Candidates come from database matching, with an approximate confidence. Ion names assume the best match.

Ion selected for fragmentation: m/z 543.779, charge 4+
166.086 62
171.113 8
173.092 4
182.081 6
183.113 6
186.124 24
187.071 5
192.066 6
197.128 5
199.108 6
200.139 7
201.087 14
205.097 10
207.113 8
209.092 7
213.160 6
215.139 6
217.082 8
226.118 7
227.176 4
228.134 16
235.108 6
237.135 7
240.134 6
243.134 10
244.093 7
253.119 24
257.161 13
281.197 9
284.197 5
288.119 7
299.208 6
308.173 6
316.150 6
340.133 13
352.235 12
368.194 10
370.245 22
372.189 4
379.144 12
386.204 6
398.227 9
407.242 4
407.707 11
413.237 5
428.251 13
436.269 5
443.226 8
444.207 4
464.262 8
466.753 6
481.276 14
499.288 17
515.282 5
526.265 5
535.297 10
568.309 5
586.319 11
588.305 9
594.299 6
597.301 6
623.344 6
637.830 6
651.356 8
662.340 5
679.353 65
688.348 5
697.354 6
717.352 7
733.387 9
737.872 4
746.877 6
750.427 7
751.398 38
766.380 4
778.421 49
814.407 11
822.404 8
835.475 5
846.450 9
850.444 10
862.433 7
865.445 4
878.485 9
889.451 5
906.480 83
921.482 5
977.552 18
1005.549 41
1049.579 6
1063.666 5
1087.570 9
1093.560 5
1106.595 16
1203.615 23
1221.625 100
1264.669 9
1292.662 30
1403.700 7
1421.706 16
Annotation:
166.086 → y1 +F
253.119 → y2 +S
623.344 → y5 +KLE
751.398 → y7 +AG
865.445 → y16++
244.093 → b3 +GAD
372.189 → b4 +K
443.226 → b5 +A
679.353 → b7 +VH
778.421 → b8 +V
906.480 → b9 +Q
1005.549 → b10 +V
1106.595 → b11 +T
1221.625 → b12 +D
1292.662 → b13 +A
1421.706 → b14 +E
746.877 → b15++ +A
235.108 → y2-H2O
733.387 → y7-H2O
862.433 → y8-H2O
889.451 → b9-NH3
1203.615 → b12-H2O
637.830 → b13-H2O++
1403.700 → b14-H2O
737.872 → b15-H2O++
766.380 → b16-H2O++
651.356 → a7
750.427 → a8
878.485 → a9
977.552 → a10
1264.669 → a13
171.113 → int. AV
173.092 → int. AE-CO
186.124 → int. GK
187.071 → int. AD
200.139 → int. KA
201.087 → int. AE
215.139 → int. LE-CO
217.082 → int. TD
228.134 → int. VQ
237.135 → int. VH
243.134 → int. LE
257.161 → int. AGK
288.119 → int. TDA
299.208 → int. KAV
308.173 → int. AVH
316.150 → int. VTD
370.245 → int. AGKL
386.204 → int. ADKA
407.242 → int. AVHV
428.251 → int. VQVT
436.269 → int. KAVH
444.207 → int. QVTD
464.262 → int. VHVQ
Best match: GADKAVHVQVTDAEAGKLESF
Confidence: confident, 99%
PTMs: none
Formula: C94H150N26O33
Monoisotopic mass: 2171.0859 Da
Matched intensity: 72%
Bonds covered: 15 of 20
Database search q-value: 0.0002
From protein: Electron transfer flavoprotein subunit beta (etfb-1, Q9TXI4)
Species: Caenorhabditis elegans
Measured neutral mass: 2171.087 Da
Peptide ends: one end was not made by the enzyme
Order taken from the database: G1-D3, V6-H7, K17-E19

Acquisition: Sample origin: Caenorhabditis elegans. The sample: strain: syp-4::ha(ie29); gfp::cosa-1(meIs8); genotype: HA-tagged SYP-4, GFP-tagged COSA-1; material: meiotic nuclei from germline; time: young adult (48 hours after L1); medium: peptone-enriched nematode growth medium with E. coli OP50; treatment: bait: anti-HA antibody (SYP-4::HA); extract: anti-HA immunoprecipitation, in-gel digestion. Protein cleavage by chymotrypsin.